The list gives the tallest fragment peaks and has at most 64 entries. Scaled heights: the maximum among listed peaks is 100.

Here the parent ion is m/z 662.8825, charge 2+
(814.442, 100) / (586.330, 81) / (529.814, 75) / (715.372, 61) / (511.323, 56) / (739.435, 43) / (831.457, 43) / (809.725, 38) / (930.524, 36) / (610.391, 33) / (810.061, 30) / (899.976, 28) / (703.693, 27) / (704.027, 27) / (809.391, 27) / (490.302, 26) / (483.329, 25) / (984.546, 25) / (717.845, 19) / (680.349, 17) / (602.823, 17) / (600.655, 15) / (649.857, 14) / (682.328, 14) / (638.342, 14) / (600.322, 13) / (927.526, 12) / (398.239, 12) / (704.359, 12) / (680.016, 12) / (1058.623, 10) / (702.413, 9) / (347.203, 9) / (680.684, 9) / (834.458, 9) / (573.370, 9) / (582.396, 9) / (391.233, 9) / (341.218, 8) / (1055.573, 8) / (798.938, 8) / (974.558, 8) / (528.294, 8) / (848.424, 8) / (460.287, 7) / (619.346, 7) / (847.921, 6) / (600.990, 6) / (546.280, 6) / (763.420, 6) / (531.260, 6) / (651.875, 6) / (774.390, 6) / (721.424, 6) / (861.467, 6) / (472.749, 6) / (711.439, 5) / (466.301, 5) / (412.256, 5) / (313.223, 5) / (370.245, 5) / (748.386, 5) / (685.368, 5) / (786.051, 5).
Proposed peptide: LGVAGIVQ[Deamidated]PGGSIR, 90%
Modified residues: deamidation on Q8 | Chemical formula: C58H101N17O18 | Error: -0.5 ppm | Explained intensity: 42% | Backbone bonds with an ion: 6 of 13 | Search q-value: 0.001 | Order not shown by the fragments: L1-V3, P9-R14
What each peak is: 313.223 is a4 | 341.218 is b4 | 370.245 is a5 | 398.239 is b5 | 483.329 is a6 | 511.323 is b6 | 528.294 is y11++ | 582.396 is a7 | 586.330 is y6 | 610.391 is b7 | 711.439 is a8 | 715.372 is y7 | 721.424 is b8-H2O | 739.435 is b8 | 814.442 is y8 | 927.526 is y9 | 984.546 is y10 | 1055.573 is y11

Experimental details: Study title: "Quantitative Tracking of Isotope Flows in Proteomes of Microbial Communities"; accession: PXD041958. The study develops a proteomic stable isotope probing method that identifies and quantifies 15N incorporation into thousands of proteins from microbial community samples. It was validated with acid mine drainage biofilm standards of known 15N enrichment and then used to follow 15N flow from established into regrowing biofilms over time. These runs are repeat injections of one dynamic SIP sample at the first time point. Conditions of this sample: organism: acid mine drainage microbial community; material: biofilm; time: time point 0; setting: laboratory bioreactor, 40 °C, aerobic. Enzyme used for proteolysis: trypsin. Spectra were acquired by CID fragmentation; the instrument was LTQ Orbitrap Velos.